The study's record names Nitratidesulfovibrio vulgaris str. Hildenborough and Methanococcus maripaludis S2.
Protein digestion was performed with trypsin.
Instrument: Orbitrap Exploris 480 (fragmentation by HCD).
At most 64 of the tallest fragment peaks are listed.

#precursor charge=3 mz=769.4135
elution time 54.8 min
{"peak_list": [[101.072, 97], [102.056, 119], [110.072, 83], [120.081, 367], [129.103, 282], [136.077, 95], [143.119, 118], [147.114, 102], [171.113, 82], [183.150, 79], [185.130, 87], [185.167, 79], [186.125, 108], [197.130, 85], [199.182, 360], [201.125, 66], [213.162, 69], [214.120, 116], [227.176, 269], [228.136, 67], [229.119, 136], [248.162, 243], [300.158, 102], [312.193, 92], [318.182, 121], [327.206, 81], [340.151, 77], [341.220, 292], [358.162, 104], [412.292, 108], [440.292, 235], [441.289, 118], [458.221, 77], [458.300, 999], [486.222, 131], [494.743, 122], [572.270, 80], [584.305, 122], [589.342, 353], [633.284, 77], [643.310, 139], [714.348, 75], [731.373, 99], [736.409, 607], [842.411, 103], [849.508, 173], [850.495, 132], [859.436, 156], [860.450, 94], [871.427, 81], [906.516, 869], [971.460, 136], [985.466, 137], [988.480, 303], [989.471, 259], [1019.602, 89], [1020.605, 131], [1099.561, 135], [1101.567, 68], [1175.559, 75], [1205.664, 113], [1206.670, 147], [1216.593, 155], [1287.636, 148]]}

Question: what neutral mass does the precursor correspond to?
2305.219 Da, which is the difference m/z − 1.00728 multiplied by 3.

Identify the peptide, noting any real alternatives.
- LIGNDAFQEIDALGIFMPITK [99%]

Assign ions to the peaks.
mz,ion
101.072,imm(Q)
102.056,imm(E)
120.081,imm(F)
129.103,y1-H2O
143.119,int IG-CO
147.114,y1
171.113,int IG
185.130,int AL
199.182,a2
201.125,int ID-CO
227.176,b2
229.119,int ID
248.162,y2
300.158,int IDA
312.193,int PIT
318.182,int GIF
340.151,int EID-H2O
358.162,int EID
440.292,y4-H2O
458.300,y4
486.222,int QEID
584.305,b6
589.342,y5
714.348,b7-NH3
731.373,b7
736.409,y6
842.411,b8-NH3
859.436,b8
906.516,y8
971.460,b9-NH3
988.480,b9
1019.602,y9
1101.567,b10
1205.664,y11
1206.670,y11 13C
1216.593,b11
1287.636,b12

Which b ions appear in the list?
b2, b6, b7, b8, b9, b10, b11 and b12.